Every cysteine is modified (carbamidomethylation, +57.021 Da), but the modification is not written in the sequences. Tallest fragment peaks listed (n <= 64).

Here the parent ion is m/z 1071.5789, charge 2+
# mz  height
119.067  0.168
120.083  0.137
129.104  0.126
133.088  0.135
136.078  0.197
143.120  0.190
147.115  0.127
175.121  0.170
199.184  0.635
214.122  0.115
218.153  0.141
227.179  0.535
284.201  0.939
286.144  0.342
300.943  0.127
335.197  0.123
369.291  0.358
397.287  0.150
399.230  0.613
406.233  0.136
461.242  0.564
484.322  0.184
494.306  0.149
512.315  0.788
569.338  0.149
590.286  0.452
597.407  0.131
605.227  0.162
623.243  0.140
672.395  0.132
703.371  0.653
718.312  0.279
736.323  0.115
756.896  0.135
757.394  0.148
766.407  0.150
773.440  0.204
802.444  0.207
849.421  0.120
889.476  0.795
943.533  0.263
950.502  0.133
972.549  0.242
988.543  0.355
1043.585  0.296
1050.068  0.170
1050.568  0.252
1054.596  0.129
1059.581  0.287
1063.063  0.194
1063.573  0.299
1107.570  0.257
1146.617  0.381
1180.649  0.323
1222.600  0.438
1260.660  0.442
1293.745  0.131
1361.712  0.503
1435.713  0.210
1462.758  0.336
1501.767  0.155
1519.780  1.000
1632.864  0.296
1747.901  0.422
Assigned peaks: y1 +K (147.115), y3 +ST (335.197), y4 +A (406.233), y10 (972.549), y11 +A (1043.585), y12 +H (1180.649), y13 +L (1293.745), b5 (623.243), b6 +L (736.323), b7 +L (849.421), y1-H2O (129.104), y7-NH3 (672.395), b5-H2O (605.227), b6-H2O (718.312), b13-H2O (1435.713), prec-NH3(2+) (1063.063), imm Y (136.078), prec-NH3(2+) isotope (1063.573)
Candidate: (+43.01)-EADYTLLLHAGPEIAVASTK
How sure: 0.35
Other possibilities: other, probability 0.65

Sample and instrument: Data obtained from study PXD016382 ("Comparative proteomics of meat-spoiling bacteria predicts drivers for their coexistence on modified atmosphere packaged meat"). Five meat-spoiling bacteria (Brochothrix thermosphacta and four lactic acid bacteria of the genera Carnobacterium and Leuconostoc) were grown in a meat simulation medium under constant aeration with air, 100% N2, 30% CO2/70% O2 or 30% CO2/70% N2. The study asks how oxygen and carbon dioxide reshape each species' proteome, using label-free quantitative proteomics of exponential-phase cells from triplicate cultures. The sample: material: bacterial cells; medium: meat simulation medium; time: exponential growth phase. The proteins had been digested by trypsin. Instrument and fragmentation method: Q Exactive HF-X, HCD.